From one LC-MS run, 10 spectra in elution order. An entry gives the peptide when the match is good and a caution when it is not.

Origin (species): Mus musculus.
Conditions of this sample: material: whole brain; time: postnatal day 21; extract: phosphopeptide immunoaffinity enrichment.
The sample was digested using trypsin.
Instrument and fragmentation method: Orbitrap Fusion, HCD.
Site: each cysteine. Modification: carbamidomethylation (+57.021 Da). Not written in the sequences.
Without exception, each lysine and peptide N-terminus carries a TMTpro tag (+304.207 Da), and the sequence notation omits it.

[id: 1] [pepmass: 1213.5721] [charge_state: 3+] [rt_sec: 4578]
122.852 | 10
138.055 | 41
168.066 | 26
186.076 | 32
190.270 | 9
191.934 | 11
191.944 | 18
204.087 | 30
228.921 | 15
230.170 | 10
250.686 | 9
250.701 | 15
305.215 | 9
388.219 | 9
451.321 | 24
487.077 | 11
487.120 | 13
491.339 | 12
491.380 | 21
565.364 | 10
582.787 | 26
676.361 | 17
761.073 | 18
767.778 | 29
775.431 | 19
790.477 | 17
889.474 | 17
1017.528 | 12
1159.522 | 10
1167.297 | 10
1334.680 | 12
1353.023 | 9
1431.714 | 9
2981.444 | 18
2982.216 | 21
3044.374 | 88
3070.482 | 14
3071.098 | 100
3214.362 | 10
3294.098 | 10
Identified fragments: 305.22 (cleaved tag) | 451.32 (y1) | 565.36 (y2) | 676.36 (b4) | 775.43 (b5) | 790.48 (y4) | 889.47 (b6) | 1017.53 (b7) | 1159.52 (y7) | 1334.68 (b10)
Proposed peptide: NADAVNQM(ox)AVCPGIAADSPSSTSDS(ph)PQNK selected as M+2, 70%; alternatively NADAVNQM(ox)AVCPGIAADSPSSTS(ph)DSPQNK selected as M+2, 10%; alternatively NADAVNQM(ox)AVCPGIAADS(ph)PSSTSDSPQNK selected as M+2, 5%
The doubt is over which residue is modified.

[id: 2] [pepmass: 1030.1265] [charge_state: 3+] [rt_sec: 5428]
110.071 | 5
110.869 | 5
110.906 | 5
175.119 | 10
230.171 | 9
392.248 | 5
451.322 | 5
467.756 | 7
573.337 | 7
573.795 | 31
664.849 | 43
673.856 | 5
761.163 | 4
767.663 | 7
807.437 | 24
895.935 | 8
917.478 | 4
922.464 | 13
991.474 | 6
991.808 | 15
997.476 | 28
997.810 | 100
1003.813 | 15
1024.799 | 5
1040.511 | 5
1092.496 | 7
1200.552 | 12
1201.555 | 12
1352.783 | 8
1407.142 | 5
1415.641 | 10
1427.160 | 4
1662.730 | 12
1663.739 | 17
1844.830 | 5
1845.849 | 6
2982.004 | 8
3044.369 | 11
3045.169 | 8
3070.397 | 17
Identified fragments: 175.12 (y1) | 392.25 (b1) | 467.76 (b7^2) | 573.34 (y5) | 573.80 (b9^2) | 664.85 (b11-H3PO4^2) | 807.44 (y7) | 895.94 (b15-H3PO4^2) | 917.48 (b7-NH3) | 922.46 (y8) | 997.48 (precursor-H3PO4^3) | 1092.50 (b18-H3PO4^2) | 1200.55 (y10) | 1201.56 (y10 iso1) | 1662.73 (y14) | 1663.74 (y14 iso1) | 1844.83 (y16-H3PO4)
Proposed peptide: SQGGGSRPDLS(ph)PSYDYDDFSPSITR, 90%
Chemical formula: C123[13C]7H196N33[15N]2O50P
Specificity: one end was not made by the enzyme

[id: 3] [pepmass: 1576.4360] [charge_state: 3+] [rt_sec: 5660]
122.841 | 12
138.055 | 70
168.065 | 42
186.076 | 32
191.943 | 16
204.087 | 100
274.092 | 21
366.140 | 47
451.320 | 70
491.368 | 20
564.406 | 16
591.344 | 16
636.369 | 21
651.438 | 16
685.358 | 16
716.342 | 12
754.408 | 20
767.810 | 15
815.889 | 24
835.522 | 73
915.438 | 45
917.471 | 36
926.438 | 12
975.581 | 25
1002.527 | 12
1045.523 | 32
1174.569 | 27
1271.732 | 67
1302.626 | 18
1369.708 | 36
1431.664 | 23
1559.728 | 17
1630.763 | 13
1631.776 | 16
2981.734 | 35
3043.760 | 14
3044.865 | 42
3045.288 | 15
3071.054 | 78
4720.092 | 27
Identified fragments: 451.32 (y1) | 564.41 (y2) | 591.34 (b3) | 636.37 (y10-H3PO4^2) | 651.44 (y3) | 685.36 (y10^2) | 754.41 (b4) | 835.52 (y5) | 917.47 (b5) | 975.58 (y7-H3PO4) | 1002.53 (y6) | 1045.52 (b6) | 1174.57 (b7) | 1271.73 (y10-H3PO4) | 1302.63 (b8) | 1369.71 (y10) | 1431.66 (b9) | 1559.73 (b10) | 1630.76 (b11) | 1631.78 (b11 iso1)
Proposed peptide: ASQYYQEQEQAQAVVTTTTPSTQAQQGQPAQAS(ph)PSSIK selected as M+1, 40%; alternatively ASQYYQEQEQAQAVVTTTTPSTQAQQGQ(deam)PAQAS(ph)PSSIK, 25%; alternatively ASQYYQEQEQAQAVVTTTTPSTQAQ(deam)QGQPAQAS(ph)PSSIK, 5%; alternatively ASQYYQEQEQAQAVVTTTTPSTQ(deam)AQQGQPAQAS(ph)PSSIK, 5%
The 1 Da shift has two readings: isotope or deamidation.

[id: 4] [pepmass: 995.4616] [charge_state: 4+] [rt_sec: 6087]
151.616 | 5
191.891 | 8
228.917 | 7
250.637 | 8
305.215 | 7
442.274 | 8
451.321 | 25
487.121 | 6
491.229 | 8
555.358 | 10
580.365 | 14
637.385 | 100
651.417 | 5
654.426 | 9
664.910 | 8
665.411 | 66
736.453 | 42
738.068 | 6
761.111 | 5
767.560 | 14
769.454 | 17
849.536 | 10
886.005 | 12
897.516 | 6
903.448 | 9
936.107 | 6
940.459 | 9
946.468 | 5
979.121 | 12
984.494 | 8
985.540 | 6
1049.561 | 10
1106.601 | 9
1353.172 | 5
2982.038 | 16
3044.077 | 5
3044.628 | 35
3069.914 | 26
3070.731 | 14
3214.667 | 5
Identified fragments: 305.22 (cleaved tag) | 442.27 (b1) | 451.32 (y1) | 555.36 (b2) | 580.37 (y2) | 637.39 (y3) | 654.43 (b3) | 736.45 (y4) | 849.54 (y5)
Proposed peptide: HIVNGAKPNTES(ph)EEIS(ph)S(ph)EDDELVGEK, 30%; alternatively HIVNGAKPNT(ph)ES(ph)EEIS(ph)SEDDELVGEK, 20%; alternatively HIVNGAKPNT(ph)ES(ph)EEISS(ph)EDDELVGEK, 20%; alternatively HIVNGAKPNT(ph)ESEEIS(ph)S(ph)EDDELVGEK, 15%
The doubt is over which residue is modified.

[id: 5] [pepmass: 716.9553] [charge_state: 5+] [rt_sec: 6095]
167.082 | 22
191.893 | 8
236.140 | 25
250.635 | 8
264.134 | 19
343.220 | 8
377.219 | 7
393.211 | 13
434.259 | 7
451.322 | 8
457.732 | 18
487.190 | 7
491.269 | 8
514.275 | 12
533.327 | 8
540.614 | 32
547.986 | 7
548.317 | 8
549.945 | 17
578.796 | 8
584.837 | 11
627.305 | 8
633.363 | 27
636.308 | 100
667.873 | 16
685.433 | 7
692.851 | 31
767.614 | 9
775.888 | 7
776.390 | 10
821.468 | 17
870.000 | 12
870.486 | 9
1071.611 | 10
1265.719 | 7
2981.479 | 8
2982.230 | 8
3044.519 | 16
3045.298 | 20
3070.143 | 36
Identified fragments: 434.26 (b1) | 451.32 (y1) | 633.36 (b4) | 775.89 (y12^2) | 776.39 (y12^2 iso1)
Proposed peptide: EGAAREPSGGSSGSEAAPQDGDCPSPGRGTK, 60%

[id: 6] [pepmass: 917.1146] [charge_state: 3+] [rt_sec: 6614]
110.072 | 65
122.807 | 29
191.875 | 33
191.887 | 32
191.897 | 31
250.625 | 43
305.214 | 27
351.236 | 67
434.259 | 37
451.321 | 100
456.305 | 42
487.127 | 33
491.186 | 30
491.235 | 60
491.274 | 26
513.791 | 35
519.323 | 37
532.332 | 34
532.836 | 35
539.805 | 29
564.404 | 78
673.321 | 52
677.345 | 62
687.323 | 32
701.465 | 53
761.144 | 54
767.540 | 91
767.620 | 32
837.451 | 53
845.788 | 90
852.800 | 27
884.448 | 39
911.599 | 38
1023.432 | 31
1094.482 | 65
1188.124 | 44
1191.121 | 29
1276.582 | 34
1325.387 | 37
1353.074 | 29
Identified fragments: 110.07 (Imm-H) | 305.21 (cleaved tag) | 351.24 (y3^2) | 434.26 (b1) | 451.32 (y1) | 456.31 (y5^2) | 539.81 (y6^2) | 564.40 (y2) | 677.35 (b4) | 701.47 (y3) | 884.45 (precursor-H3PO4^3) | 911.60 (y5) | 1023.43 (b7) | 1094.48 (b8) | 1276.58 (b10-H3PO4)
Proposed peptide: EAGN(deam)GCEAIS(ph)PVTS(ph)PLHLK, 80%

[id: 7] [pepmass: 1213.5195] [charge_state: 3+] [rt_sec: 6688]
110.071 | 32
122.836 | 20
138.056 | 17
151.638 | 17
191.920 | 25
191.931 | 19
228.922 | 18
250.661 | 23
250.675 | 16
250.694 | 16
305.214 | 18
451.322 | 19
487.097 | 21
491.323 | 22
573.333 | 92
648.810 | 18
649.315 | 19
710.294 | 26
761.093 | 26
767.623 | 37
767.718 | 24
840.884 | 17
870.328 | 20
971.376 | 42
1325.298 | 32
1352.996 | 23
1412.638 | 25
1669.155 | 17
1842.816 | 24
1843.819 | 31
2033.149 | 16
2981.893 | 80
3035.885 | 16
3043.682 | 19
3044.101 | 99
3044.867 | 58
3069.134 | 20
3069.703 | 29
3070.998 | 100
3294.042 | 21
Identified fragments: 110.07 (Imm-H) | 305.21 (cleaved tag) | 573.33 (b3-H3PO4) | 648.81 (b10-H3PO4^2) | 649.32 (b10-H3PO4^2 iso1) | 710.29 (y5) | 870.33 (y6) | 971.38 (y7) | 1412.64 (y11) | 1842.82 (y15) | 1843.82 (y15 iso1)
Proposed peptide: QGT(ph)PEASSHDEN(deam)GTPDAFSQLLTCPYCDR, 60%; alternatively QGT(ph)PEASSHDENGTPDAFSQLLTCPYCDR selected as M+1, 30%
The 1 Da shift has two readings: isotope or deamidation.

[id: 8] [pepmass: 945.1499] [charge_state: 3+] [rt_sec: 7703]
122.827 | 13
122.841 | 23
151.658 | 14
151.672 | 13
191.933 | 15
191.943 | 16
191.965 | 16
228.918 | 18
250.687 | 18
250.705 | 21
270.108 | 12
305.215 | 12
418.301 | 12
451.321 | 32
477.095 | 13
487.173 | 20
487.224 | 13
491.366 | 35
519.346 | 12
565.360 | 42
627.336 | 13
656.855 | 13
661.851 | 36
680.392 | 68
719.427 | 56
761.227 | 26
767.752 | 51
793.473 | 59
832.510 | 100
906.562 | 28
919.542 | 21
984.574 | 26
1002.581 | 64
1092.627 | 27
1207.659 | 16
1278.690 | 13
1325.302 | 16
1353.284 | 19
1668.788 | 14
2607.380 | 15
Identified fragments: 270.11 (int(PDG)) | 305.22 (cleaved tag) | 418.30 (b1) | 451.32 (y1) | 519.35 (b2) | 565.36 (y2) | 680.39 (y3) | 719.43 (b4) | 793.47 (y4) | 832.51 (b5) | 906.56 (y5) | 919.54 (b6) | 1002.58 (b7-H3PO4) | 1092.63 (y7) | 1207.66 (y8) | 1278.69 (y9)
Proposed peptide: LTAELST(ph)PDGSVADGEILDNK, 90%; alternatively LTAELSTPDGS(ph)VADGEILDNK, 10%
The doubt is over which residue is modified.
Chemical formula: C106[13C]14H200N25[15N]4O46P
Specificity: one end was not made by the enzyme

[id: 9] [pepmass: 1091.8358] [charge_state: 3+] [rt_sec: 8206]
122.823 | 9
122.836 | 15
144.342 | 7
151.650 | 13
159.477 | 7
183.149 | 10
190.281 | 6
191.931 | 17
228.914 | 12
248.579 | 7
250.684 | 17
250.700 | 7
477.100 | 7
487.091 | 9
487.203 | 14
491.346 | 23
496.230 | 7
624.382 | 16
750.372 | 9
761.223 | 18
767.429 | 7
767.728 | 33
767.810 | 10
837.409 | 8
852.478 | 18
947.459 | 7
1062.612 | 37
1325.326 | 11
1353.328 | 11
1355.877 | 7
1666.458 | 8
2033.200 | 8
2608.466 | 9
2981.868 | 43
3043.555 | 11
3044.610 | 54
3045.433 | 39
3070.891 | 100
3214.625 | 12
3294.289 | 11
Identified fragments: 624.38 (y6) | 750.37 (b4) | 837.41 (b5) | 852.48 (y8) | 947.46 (b6-H2O) | 1062.61 (y10)
Proposed peptide: GSWDSQQDGSGY(ph)ESDGAVPLPMPGPVVR selected as M+1, 20%; alternatively GSWDSQQDGS(ph)GYESDGAVPLPMPGPVVR selected as M+1, 15%; alternatively GSWDSQQDGSGYES(ph)DGAVPLPMPGPVVR selected as M+1, 15%
The doubt is over which residue is modified.

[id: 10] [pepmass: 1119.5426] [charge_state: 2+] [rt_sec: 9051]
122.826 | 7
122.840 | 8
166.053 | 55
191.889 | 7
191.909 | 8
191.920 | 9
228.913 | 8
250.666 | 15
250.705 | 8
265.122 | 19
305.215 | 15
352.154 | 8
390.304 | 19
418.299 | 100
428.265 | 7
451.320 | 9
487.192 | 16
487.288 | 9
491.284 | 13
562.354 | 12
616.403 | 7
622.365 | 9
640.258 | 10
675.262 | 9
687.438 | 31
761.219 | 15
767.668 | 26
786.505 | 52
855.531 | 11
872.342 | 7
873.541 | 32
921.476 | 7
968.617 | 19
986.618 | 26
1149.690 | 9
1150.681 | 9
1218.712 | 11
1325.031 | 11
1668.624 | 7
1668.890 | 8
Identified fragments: 166.05 (y1) | 265.12 (y2) | 305.22 (cleaved tag) | 352.15 (y3) | 390.30 (a1) | 418.30 (b1) | 616.40 (b3) | 687.44 (b4) | 786.51 (b5) | 855.53 (b6-H2O) | 873.54 (b6) | 968.62 (b7-H2O) | 986.62 (b7) | 1149.69 (b8) | 1218.71 (b9-H3PO4)
Proposed peptide: LPTAVSLYS(ph)PTDEQSVM(ox), 95%; alternatively LPTAVSLYSPT(ph)DEQSVM(ox), 5%
The doubt is over which residue is modified.
Chemical formula: C88[13C]7H154N19[15N]2O36PS
Specificity: one end was not made by the enzyme